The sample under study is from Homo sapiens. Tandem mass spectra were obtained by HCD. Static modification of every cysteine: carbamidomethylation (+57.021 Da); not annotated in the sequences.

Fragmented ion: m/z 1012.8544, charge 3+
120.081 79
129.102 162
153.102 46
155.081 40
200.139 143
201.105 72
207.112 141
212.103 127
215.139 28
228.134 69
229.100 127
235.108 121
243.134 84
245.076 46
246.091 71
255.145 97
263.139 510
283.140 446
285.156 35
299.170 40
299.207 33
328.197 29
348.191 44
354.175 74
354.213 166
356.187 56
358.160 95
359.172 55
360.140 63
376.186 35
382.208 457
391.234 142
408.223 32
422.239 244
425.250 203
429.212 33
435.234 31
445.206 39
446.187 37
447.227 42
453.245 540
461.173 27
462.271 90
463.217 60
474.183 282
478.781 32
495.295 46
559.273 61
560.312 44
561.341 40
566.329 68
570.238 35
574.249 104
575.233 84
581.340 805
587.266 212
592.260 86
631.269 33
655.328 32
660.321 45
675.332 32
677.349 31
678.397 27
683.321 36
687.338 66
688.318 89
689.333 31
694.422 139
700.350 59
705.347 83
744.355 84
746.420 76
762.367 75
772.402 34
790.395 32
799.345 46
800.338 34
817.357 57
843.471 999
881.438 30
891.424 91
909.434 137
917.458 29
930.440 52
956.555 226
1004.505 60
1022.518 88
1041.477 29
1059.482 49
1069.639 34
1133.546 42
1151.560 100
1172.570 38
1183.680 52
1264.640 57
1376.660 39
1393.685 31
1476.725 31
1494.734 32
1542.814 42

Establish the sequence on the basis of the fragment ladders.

Neutral precursor mass: 3035.541 Da, from m/z 1012.8544 at charge 3+.

From the C-terminus, the y series, with water plus one proton (19.018) as its origin:
y2 263.139: +244.121 = a gap (could be F + P, or L/I + M, in either order)
y3 391.234: +128.095 = K
y4 462.271: +71.037 = A
y5 561.341: +99.070 = V
y ion 746.420: +185.079 = a gap (could be A + N, or G + Q, in either order)
y ion 843.471: +97.051 = P
y ion 956.555: +113.084 = L/I
y ion 1069.639: +113.084 = L/I
y ion 1183.680: +114.041 = N
y ion 1542.814: +359.134 = a gap (residues unknown)
Last y ion to MH+: 1493.73 = a gap (residues unknown)

b series, reading in from the N-terminus, initial value a proton (1.007):
b2 235.108: +234.101 = a gap (could be A + Y, or F + S, or H + P, in either order)
b3 348.191: +113.083 = L/I
b4 463.217: +115.026 = D
b5 592.260: +129.043 = E
b6 705.347: +113.087 = L/I
b7 762.367: +57.020 = G
b8 909.434: +147.067 = F
b9 1022.518: +113.084 = L/I
b10 1151.560: +129.042 = E
b11 1264.640: +113.080 = L/I
b12 1393.685: +129.045 = E
b13 1494.734: +101.049 = T

What the steps support is [234.101 Da]LDELGFLELET[359.134 Da]NLLP[185.079 Da]VAK[244.121 Da]; they leave the rest open. I and L are not distinguished.

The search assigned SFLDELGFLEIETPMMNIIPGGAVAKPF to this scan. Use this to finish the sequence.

234.101 = SF (calculated 234.100)
359.134 = PMM (calculated 359.134)
185.079 = GGA (calculated 185.080)
244.121 = PF (calculated 244.121)
Peptide mass: 3035.539 Da (calculated).

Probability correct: 99%
Assignments: y9 = 843.47, int. PGGAVA = 453.25, y2 = 263.14, int. PGGAV = 382.21, int. PGGA = 283.14, int. PMMN = 474.18, y9^2 = 422.24, y10 = 956.56, int. PMMNI = 587.27, y3 = 391.23, a2 = 207.11, b8 = 909.43, int. PGG = 212.10, b2 = 235.11, b5-H2O = 574.25, b10 = 1151.56, int. LDE = 358.16, b8-H2O = 891.42, y4 = 462.27, b9 = 1022.52, b5 = 592.26, b7-H2O = 744.36, b6 = 705.35, imm F = 120.08, y8 = 746.42, b7 = 762.37, int. GAV = 228.13, b6-H2O = 687.34, int. PMM = 360.14, b4 = 463.22, b9-H2O = 1004.51, int. PMMNII = 700.35, b11 = 1264.64, int. MNI = 359.17, y12 = 1183.68, b3 = 348.19, y15 = 1542.81, b10-H2O = 1133.55, int. GAVA = 299.17, y5 = 561.34, b4-H2O = 445.21, int. FLD = 376.19, int. GGAV = 285.16, y11 = 1069.64, int. VAK = 299.21, y10^2 = 478.78, b13 = 1494.73, a6 = 677.35, b13-H2O = 1476.73, b12 = 1393.69, a8 = 881.44